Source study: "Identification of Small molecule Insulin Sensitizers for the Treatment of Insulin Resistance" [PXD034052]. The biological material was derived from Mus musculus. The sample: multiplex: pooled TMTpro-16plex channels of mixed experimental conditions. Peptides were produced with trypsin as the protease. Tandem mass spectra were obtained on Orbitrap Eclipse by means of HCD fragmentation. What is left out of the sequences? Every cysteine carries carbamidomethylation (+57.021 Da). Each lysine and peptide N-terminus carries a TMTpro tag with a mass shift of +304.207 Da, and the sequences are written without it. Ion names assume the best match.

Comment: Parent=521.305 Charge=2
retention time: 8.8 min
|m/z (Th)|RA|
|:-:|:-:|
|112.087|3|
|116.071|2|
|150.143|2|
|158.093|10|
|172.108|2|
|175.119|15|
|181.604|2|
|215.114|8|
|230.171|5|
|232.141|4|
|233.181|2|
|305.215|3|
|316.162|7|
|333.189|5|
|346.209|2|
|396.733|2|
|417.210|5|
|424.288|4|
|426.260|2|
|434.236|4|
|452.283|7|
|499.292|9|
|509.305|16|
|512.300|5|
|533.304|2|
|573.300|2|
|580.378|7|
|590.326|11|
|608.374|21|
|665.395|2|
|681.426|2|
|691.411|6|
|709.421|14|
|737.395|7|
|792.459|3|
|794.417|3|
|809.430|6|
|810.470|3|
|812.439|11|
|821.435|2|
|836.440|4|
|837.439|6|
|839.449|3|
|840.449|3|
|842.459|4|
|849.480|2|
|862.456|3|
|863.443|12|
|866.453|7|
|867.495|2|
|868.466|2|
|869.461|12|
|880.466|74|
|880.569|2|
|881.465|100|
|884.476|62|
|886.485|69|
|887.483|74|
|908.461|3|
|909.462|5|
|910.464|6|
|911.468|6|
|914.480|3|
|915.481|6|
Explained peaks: 175.119 -> y1 +R, 232.141 -> y2 +G, 333.189 -> y3 +T, 434.236 -> y4 +T, 533.304 -> y5 +V, 590.326 -> y6 +G, 452.283 -> b1 +F, 509.305 -> b2 +G, 608.374 -> b3 +V, 709.421 -> b4 +T, 810.470 -> b5 +T, 867.495 -> b6 +G, 158.093 -> y1-NH3, 215.114 -> y2-NH3, 316.162 -> y3-NH3, 417.210 -> y4-NH3, 573.300 -> y6-NH3, 691.411 -> b4-H2O, 792.459 -> b5-H2O, 849.480 -> b6-H2O, 424.288 -> a1, 580.378 -> a3, 681.426 -> a4, 512.300 -> precursor-H2O²⁺, 112.087 -> immonium R-NH3, 305.215 -> tag ion
Proposed peptide: FGVTTGR (0.99)
PTMs: only the fixed ones
Elemental formula: C40[13C]7H77N11[15N]2O13
Matched intensity: 25%
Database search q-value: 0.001
From protein: Adenylosuccinate synthetase isozyme 2 (Adss2, P46664)
Position in protein: 328-334
Neutral mass: 1040.595 Da
Peptide ends: one end was not made by the enzyme